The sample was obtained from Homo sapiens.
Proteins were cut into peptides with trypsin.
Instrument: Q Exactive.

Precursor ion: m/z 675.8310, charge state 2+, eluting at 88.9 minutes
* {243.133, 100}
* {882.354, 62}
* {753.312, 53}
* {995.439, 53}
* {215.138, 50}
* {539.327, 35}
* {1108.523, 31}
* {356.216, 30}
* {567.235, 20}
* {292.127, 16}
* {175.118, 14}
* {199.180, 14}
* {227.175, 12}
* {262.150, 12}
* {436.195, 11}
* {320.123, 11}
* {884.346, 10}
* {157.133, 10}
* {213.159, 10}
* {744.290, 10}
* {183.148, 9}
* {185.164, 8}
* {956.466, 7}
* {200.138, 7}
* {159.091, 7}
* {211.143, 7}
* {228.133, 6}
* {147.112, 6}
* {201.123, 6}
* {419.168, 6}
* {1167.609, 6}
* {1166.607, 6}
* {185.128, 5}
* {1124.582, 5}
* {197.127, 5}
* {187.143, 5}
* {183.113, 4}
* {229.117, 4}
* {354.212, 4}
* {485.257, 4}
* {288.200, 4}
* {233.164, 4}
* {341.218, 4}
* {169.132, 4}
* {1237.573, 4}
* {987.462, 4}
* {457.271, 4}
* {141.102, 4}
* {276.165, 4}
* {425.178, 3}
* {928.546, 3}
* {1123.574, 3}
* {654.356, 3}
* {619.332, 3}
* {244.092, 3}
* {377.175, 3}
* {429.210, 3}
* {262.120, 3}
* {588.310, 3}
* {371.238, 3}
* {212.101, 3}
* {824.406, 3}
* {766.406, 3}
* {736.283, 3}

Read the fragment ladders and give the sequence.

For the precursor at m/z 675.8310 in charge state 2+, the neutral mass is 1349.647 Da.

Series: y; read from: C-terminus; start: water plus a proton (19.018):
y1 175.118: +156.100 = R
y2 276.165: +101.047 = T
y3 436.195: +160.030 = C(+57.02)
y4 567.235: +131.040 = M
y5 753.312: +186.077 = W
y6 882.354: +129.042 = E
y7 995.439: +113.085 = L/I
y8 1108.523: +113.084 = L/I
y9 1237.573: +129.050 = E
The gap from the last y ion to the whole peptide (MH+) is 113.08, which corresponds to L/I

b ions, from the N-terminus, starting at a proton (1.007):
b2 243.133: +242.126 = a gap (could be E + L/I, or K + N, in either order)
b3 356.216: +113.083 = L/I

LEILEWMC[+57.0215]TR matches; calculated mass 1349.647 Da. The mass differences alone cannot distinguish L from I.

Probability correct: 99%
Matched peaks: 175.118 -> y1+ | 276.165 -> y2+ | 436.195 -> y3+ | 567.235 -> y4+ | 753.312 -> y5+ | 882.354 -> y6+ | 995.439 -> y7+ | 1108.523 -> y8+ | 1237.573 -> y9+ | 243.133 -> b2+ | 356.216 -> b3+ | 419.168 -> y3-NH3+ | 736.283 -> y5-NH3+ | 766.406 -> b6-H2O+ | 215.138 -> a2+ | 199.180 -> IL-CO internal | 227.175 -> IL internal | 429.210 -> LEW internal | 485.257 -> EILE internal | 159.091 -> W immonium